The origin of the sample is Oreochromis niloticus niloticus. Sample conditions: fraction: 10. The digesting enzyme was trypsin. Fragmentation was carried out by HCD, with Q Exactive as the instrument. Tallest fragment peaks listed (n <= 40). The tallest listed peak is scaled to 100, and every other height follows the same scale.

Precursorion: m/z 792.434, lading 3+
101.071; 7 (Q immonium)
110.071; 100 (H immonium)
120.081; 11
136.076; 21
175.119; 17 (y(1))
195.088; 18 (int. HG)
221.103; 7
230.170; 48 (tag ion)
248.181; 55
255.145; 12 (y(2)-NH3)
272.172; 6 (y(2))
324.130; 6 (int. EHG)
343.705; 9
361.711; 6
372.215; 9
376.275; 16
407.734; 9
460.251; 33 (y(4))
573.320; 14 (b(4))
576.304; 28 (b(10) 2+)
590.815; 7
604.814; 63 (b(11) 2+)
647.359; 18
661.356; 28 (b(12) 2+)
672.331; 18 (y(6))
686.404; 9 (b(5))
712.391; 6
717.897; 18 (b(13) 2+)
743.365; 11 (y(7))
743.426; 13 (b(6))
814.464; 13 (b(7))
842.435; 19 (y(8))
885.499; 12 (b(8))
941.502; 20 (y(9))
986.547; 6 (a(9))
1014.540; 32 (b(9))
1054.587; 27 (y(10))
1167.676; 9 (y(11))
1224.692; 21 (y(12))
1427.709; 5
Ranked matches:
1. [TMT6plex]-AGSQLGAAEHGIIVVAPDTSPR (confident, 99%)
Molecular formula: C100[13C]4H172N29[15N]O33; Monoisotopic mass: 2374.2808 Da; Explained intensity: 77%; Backbone bonds with an ion: 16 of 21; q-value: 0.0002; Source protein: S-formylglutathione hydrolase (ESD, A0A669DJU0); Position in protein: 101-122; Observed mass: 2374.280 Da; Residues the ladder does not order: A1-Q4, P17-D18, T19-S20